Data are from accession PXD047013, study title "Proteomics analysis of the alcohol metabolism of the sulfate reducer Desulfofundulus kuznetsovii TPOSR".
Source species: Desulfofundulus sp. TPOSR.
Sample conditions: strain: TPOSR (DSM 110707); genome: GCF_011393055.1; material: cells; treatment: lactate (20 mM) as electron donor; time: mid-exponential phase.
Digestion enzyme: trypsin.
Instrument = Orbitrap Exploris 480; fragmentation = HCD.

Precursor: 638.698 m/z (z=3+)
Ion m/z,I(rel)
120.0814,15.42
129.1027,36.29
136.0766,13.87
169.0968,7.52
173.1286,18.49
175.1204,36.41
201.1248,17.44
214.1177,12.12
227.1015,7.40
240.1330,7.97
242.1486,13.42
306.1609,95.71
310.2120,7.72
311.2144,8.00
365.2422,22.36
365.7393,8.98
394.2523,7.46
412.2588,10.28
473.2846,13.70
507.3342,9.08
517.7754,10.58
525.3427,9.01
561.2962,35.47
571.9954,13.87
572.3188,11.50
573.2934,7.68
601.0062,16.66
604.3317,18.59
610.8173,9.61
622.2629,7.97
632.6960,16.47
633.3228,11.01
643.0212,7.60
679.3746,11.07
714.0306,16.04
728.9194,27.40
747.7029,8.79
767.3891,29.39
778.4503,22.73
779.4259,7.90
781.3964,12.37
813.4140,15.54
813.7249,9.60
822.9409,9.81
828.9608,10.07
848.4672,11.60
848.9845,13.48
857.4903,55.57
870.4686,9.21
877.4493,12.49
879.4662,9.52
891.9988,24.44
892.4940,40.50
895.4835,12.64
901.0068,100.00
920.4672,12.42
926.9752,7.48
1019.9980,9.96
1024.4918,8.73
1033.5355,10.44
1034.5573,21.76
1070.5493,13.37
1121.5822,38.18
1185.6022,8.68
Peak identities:
901.0068 y16²⁺
857.4903 y15²⁺
892.4940 y16-NH3²⁺
175.1204 y1
728.9194 y12²⁺
891.9988 y16-H2O²⁺
778.4503 y13²⁺
365.2422 y6²⁺
173.1286 a2
201.1248 b2
601.0062 y16³⁺
632.6960 p-H2O³⁺
571.9954 y15³⁺
848.9845 y15-NH3²⁺
679.3746 y11²⁺
1185.6022 b11
240.1330 b3-H2O
Proposed sequence: ISGTVVEVERDALTLRR
Probability correct: 99%
Not ruled out: none found
PTMs: none; Bond coverage: 7 of 16; Protein match: S-layer homology domain-containing protein (SAMN02745219_02941, A0A1M6KQ64); Location: 372-388; Observed mass: 1913.072 Da; Order not shown by the fragments: G3-T4, E7-D11, A12-R16